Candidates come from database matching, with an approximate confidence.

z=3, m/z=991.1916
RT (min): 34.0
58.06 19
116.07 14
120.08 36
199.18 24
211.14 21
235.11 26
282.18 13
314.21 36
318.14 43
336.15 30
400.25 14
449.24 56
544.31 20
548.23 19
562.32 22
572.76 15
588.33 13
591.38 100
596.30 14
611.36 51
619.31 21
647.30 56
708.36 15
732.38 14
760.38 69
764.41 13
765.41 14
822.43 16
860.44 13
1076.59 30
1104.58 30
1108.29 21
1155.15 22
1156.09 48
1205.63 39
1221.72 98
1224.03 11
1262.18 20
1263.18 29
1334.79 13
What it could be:
#1 STFILVCGPLALIQTAAHPNLETLGYTK | low
Labelled peaks: 116.07 = y2-NH3 2+, 120.08 = imm(F), 282.18 = internal-PLA, 318.14 = b3-H2O, 449.24 = b4, 544.31 = b5-H2O, 562.32 = b5, 764.41 = b7, 822.43 = y15 2+, 1156.09 = y22 2+, 1205.63 = y23 2+, 1262.18 = y24 2+

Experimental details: The biological source of the sample is Equus caballus. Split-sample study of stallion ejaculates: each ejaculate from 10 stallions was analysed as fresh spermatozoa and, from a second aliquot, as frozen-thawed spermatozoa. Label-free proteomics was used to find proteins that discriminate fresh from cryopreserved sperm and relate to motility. Conditions of this sample: material: spermatozoa; method: reversed-phase UHPLC, positive ESI, Q-TOF, auto MS/MS, label-free. Peptides were generated by digestion with trypsin. The peptide ions were fragmented by CID.